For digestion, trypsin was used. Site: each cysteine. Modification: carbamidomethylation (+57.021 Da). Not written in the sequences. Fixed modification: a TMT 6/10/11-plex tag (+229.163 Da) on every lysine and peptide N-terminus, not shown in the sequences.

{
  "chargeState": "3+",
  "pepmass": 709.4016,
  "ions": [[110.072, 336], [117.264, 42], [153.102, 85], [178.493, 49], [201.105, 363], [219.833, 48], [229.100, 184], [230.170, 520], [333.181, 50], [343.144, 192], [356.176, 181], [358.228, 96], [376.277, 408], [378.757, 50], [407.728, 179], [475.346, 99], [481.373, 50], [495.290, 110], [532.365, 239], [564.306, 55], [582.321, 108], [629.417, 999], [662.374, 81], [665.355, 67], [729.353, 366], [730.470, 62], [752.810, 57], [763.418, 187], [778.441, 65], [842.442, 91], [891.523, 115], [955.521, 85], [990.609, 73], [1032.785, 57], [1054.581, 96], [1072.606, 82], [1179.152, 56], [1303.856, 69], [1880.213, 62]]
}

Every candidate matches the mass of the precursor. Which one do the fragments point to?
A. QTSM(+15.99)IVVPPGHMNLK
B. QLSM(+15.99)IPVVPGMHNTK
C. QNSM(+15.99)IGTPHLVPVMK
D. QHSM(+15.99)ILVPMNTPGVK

Candidate D, QHSM(+15.99)ILVPMNTPGVK. Series b and y, matched ions: 2 for A, 2 for B, 2 for C and 13 for D.

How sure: high, 99%
Assigned peaks: 376.277 = y1; 475.346 = y2; 532.365 = y3; 629.417 = y4; 730.470 = y5; 1072.606 = y8; 358.228 = b1; 495.290 = b2; 582.321 = b3; 729.353 = b4; 842.442 = b5; 955.521 = b6; 1054.581 = b7; 564.306 = b3-18; 665.355 = b4-64; 356.176 = b4-18^2+; 778.441 = b5-64; 891.523 = b6-64; 201.105 = internal PM-28; 229.100 = internal PM; 343.144 = internal PMN; 110.072 = imm H; 230.170 = tag ion